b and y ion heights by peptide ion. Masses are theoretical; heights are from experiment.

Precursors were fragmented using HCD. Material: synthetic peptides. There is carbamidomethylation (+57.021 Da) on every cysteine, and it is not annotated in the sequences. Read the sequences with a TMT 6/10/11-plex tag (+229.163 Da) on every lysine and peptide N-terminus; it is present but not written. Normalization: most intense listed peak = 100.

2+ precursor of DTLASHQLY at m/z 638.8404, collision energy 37
182.081 7 y1
295.165 1 y2
345.197 7 b1
427.732 14 b6^2+
446.245 14 b2
491.761 25 b7^2+
548.303 1 b8^2+
559.329 26 b3
630.366 56 b4
717.398 100 b5
854.457 14 b6

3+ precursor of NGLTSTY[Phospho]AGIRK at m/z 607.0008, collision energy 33
266.692 49 y2^2+
323.234 35 y3^2+
344.213 48 b1
351.745 23 y4^2+
376.276 100 y1
387.263 10 y5^2+
401.235 24 b2
514.319 38 b3
559.302 13 y7^2+
602.818 60 y8^2+
615.366 32 b4
653.342 54 y9^2+
702.398 17 b5
709.884 18 y10^2+
722.363 43 b11^2+
738.395 69 y11^2+
803.446 22 b6
1046.476 13 b7
1174.534 16 b9

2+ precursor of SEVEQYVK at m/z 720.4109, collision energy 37
317.202 20 b1
376.276 84 y1
446.245 69 b2
475.344 47 y2
545.313 47 b3
638.407 49 y3
674.356 65 b4
766.466 26 y4
802.414 91 b5
895.509 35 y5
965.478 100 b6
994.577 30 y6
1064.546 46 b7
1123.620 17 y7

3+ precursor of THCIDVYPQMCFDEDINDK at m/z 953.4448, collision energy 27
371.199 5 b4^2+
376.276 36 y1
428.713 51 b5^2+
468.277 6 b2
478.247 56 b6^2+
491.303 12 y2
559.779 30 b7^2+
605.346 54 y3
608.305 7 b8^2+
628.307 5 b3
672.334 28 b9^2+
718.430 21 y4
737.855 12 b10^2+
741.392 6 b4
758.336 5 y10^2+
817.870 8 b11^2+
833.457 23 y5
856.418 25 b5
870.892 79 y12^2+
891.404 5 b12^2+
948.918 7 b13^2+
955.487 47 b6
962.499 20 y6
1013.439 4 b14^2+
1070.952 9 b15^2+
1077.526 26 y7
1118.550 100 b7
1224.595 17 y8
1343.661 6 b9
1384.625 16 y9
1515.666 12 y10

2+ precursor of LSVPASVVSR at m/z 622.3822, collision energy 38
175.119 65 y1
262.151 10 y2
343.254 62 b1
358.208 3 y7^2+
361.219 5 y3
430.286 90 b2
460.288 4 y4
529.355 87 b3
547.320 7 y5
618.357 6 y6
697.445 18 b5
715.410 100 y7
784.477 52 b6
814.478 21 y8
883.545 37 b7
901.510 88 y9
982.613 13 b8
1069.646 15 b9

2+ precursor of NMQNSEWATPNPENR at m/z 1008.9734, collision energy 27
175.119 31 y1
289.162 57 y2
344.213 40 b1
475.254 26 b2
515.257 47 y4
603.312 33 b3
629.300 5 y5
717.355 23 b4
726.353 100 y6
804.387 16 b5
827.401 46 y7
898.438 31 y8
933.430 58 b6
1084.517 37 y9
1119.509 27 b7
1190.546 35 b8
1213.560 7 y10
1291.594 56 b9
1300.592 9 y11
1414.635 12 y12
1502.690 17 b11
1542.693 7 y13
1673.734 8 y14
1728.785 6 b13

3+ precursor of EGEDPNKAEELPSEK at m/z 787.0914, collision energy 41
345.205 1 y4^2+
359.213 20 b1
376.276 33 y1
416.234 8 b2
505.318 10 y2
545.277 21 b3
592.350 11 y3
614.832 9 b7^2+
650.351 7 b8^2+
660.304 100 b4
689.403 63 y4
714.872 14 b9^2+
744.937 2 y9^2+
779.393 15 b10^2+
801.959 1 y10^2+
802.487 10 y5
835.935 3 b11^2+
850.485 11 y11^2+
871.399 4 b6
884.462 1 b12^2+
931.530 4 y6
1060.572 3 y7
1131.609 5 y8
1228.657 1 b7
1428.737 1 b9

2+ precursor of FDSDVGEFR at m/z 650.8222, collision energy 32
175.119 27 y1
322.187 86 y2
377.239 11 b1
451.230 1 y3
492.266 38 b2
508.251 5 y4
579.298 5 b3
607.320 100 y5
694.325 100 b4
722.347 2 y6
793.393 15 b5
809.379 32 y7
850.414 20 b6
924.406 12 y8
979.457 54 b7
1126.525 10 b8

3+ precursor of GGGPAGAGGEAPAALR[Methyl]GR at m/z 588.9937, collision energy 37
175.119 12 y1
201.632 2 y3^2+
232.140 15 y2
258.174 2 y4^2+
287.192 7 b1
293.693 5 y5^2+
329.211 1 y6^2+
344.213 6 b2
377.738 47 y7^2+
401.235 36 b3
413.256 100 y8^2+
477.778 5 y9^2+
506.288 6 y10^2+
515.341 2 y4
534.799 10 y11^2+
569.324 28 b5
570.318 13 y12^2+
586.378 4 y5
598.828 8 y13^2+
626.346 48 b6
634.347 2 y14^2+
657.415 4 y6
682.873 6 y15^2+
697.383 22 b7
711.384 3 y16^2+
739.895 5 y17^2+
754.468 17 y7
767.420 2 b16^2+
795.931 7 b17^2+
811.426 14 b9
825.505 5 y8
940.469 23 b10
1011.506 10 b11
1068.591 2 y11
1196.649 1 y13

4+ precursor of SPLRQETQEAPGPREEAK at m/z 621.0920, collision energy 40
317.202 45 b1
342.224 27 b4^2+
376.276 24 y1
406.253 6 b5^2+
447.313 42 y2
470.774 21 b6^2+
479.780 9 y6^2+
508.290 9 y7^2+
521.298 12 b7^2+
527.339 33 b3
556.817 52 y8^2+
576.355 27 y3
585.327 30 b8^2+
592.335 79 y9^2+
592.990 9 b14^3+
649.849 100 b9^2+
656.857 27 y10^2+
679.018 9 b16^3+
683.440 6 b4
685.367 67 b10^2+
705.398 33 y4
720.886 21 y11^2+
722.389 21 y17^3+
733.894 9 b11^2+
762.404 33 b12^2+
771.410 48 y12^2+
835.931 18 y13^2+
899.960 15 y14^2+
1053.542 3 b17^2+
1112.626 3 y8
1298.690 6 b9
1369.727 6 b10

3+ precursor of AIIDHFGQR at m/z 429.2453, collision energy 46
175.119 35 y1
301.207 100 b1
303.178 3 y2
360.199 24 y3
390.234 1 b5^2+
414.291 56 b2
507.267 24 y4
527.375 10 b3
642.402 25 b4
644.326 5 y5
759.353 1 y6

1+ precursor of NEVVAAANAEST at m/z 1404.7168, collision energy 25
344.213 7 b1
473.256 26 b2
572.324 56 b3
592.257 2 y6
663.294 2 y7
671.393 97 b4
734.332 3 y8
742.430 86 b5
813.467 100 b6
833.400 3 y9
884.504 87 b7
998.547 49 b8
1069.584 55 b9
1198.627 71 b10
1285.659 39 b11

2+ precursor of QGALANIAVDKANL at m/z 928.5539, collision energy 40
358.229 64 b1
415.250 49 b2
486.287 100 b3
599.371 63 b4
670.409 49 b5
674.440 65 y4
770.467 12 b11^2+
784.451 84 b6
789.467 25 y5
805.985 5 b12^2+
863.007 7 b13^2+
888.535 15 y6
897.536 33 b7
959.572 20 y7
968.573 30 b8
1067.641 12 b9
1072.656 7 y8
1182.668 20 b10
1186.699 6 y9
1257.736 8 y10
1498.879 4 y13